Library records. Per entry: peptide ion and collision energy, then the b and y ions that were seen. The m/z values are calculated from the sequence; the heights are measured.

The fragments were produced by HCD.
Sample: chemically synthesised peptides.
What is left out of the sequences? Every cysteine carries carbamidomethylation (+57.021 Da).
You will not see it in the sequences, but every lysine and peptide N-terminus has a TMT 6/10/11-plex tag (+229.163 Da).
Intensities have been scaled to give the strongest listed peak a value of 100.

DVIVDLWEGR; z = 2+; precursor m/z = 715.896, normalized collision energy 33
175.119 [20%] [y1+]
232.140 [50%] [y2+]
345.197 [35%] [b1+]
361.183 [3%] [y3+]
444.266 [26%] [b2+]
547.262 [6%] [y4+]
557.350 [22%] [b3+]
656.418 [16%] [b4+]
660.346 [95%] [y5+]
771.445 [100%] [b5+]
775.373 [7%] [y6+]
874.442 [11%] [y7+]
884.529 [28%] [b6+]
987.526 [15%] [y8+]
1070.608 [8%] [b7+]
1086.594 [18%] [y9+]
1199.651 [14%] [b8+]
1256.672 [4%] [b9+]

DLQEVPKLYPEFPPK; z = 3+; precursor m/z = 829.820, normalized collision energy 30
285.694 [5%] [y3++]
345.197 [13%] [b1+]
376.276 [17%] [y1+]
458.281 [6%] [b2+]
472.276 [3%] [y6++]
473.328 [13%] [y2+]
553.808 [2%] [y7++]
570.381 [59%] [y3+]
586.340 [6%] [b3+]
634.884 [24%] [b7++]
691.426 [49%] [b8++]
715.382 [19%] [b4+]
717.450 [16%] [y4+]
772.958 [100%] [b9++]
814.451 [25%] [b5+]
821.484 [4%] [b10++]
837.505 [35%] [y10++]
846.492 [3%] [y5+]
886.006 [24%] [b11++]
887.039 [11%] [y11++]
943.545 [45%] [y6+]
951.561 [3%] [y12++]
959.540 [23%] [b12++]
1008.066 [2%] [b13++]
1015.590 [3%] [y13++]
1072.132 [4%] [y14++]
1106.608 [8%] [y7+]
1219.692 [2%] [y8+]
1381.846 [2%] [b8+]
1544.909 [2%] [b9+]

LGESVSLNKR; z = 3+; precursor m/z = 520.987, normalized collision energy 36
175.119 [58%] [y1+]
266.692 [9%] [y2++]
323.714 [4%] [y3++]
343.254 [27%] [b1+]
380.256 [8%] [y4++]
400.276 [11%] [b2+]
423.772 [10%] [y5++]
473.306 [7%] [y6++]
516.822 [57%] [y7++]
529.318 [50%] [b3+]
532.377 [2%] [y2+]
581.343 [7%] [y8++]
609.854 [100%] [y9++]
616.350 [83%] [b4+]
646.420 [7%] [y3+]
693.922 [81%] [b9++]
715.419 [40%] [b5+]
759.504 [5%] [y4+]
802.451 [49%] [b6+]
846.536 [15%] [y5+]
915.535 [8%] [b7+]
945.604 [4%] [y6+]
1029.578 [9%] [b8+]
1032.636 [10%] [y7+]
1161.679 [2%] [y8+]
1218.700 [12%] [y9+]

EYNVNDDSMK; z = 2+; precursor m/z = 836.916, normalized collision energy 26
359.213 [44%] [b1+]
376.276 [36%] [y1+]
507.316 [9%] [y2+]
522.276 [22%] [b2+]
594.348 [100%] [y3+]
636.319 [25%] [b3+]
709.375 [49%] [y4+]
735.387 [22%] [b4+]
849.430 [12%] [b5+]
938.445 [37%] [y6+]
964.457 [57%] [b6+]
1037.513 [19%] [y7+]
1079.484 [74%] [b7+]
1151.556 [16%] [y8+]
1297.557 [10%] [b9+]
1314.620 [32%] [y9+]